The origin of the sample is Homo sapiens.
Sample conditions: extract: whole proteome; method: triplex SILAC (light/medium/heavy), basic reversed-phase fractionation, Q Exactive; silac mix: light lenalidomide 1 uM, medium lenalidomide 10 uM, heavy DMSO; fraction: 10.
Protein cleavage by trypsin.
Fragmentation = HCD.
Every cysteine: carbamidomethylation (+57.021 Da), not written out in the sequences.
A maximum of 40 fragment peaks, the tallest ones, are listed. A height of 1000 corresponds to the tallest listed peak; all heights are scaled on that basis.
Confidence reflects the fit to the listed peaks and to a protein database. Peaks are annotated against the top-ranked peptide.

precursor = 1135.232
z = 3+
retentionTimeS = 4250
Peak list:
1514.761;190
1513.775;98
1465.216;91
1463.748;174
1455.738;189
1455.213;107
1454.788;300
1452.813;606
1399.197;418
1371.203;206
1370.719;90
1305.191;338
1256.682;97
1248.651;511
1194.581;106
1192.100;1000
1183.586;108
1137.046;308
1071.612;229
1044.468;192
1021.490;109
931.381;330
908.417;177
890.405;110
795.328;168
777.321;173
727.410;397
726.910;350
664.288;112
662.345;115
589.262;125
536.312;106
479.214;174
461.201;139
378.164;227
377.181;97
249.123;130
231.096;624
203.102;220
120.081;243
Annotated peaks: y5 (662.345); y9 (1071.612); y9++ (536.312); y11 (1256.682); y13 (1452.813); y13++ (726.910); y22++ (1192.100); y23++ (1248.651); y24++ (1305.191); y25++ (1370.719); y26++ (1399.197); y28++ (1513.775); b2 (231.096); b3 (378.164); b4 (479.214); b6 (664.288); b7 (795.328); b8 (908.417); b9 (1021.490); y22-NH3++ (1183.586); b4-H2O (461.201); b5-H2O (589.262); b7-H2O (777.321); b8-H2O (890.405); a2 (203.102); internal FT (249.123); internal FTQ (377.181); imm(F) (120.081); y13++ iso1 (727.410)
Putative peptide: TEFTQGMILPTMNGESVDPVGQPALKTEERK, very likely, 90%
Share of listed intensity explained: 77% | Taxon: Homo sapiens | Precursor neutral mass: 3402.674 Da | Order taken from the database: T1-E2, P10-D18, P19-V20, G21-Q22, P23-K26, T27-K31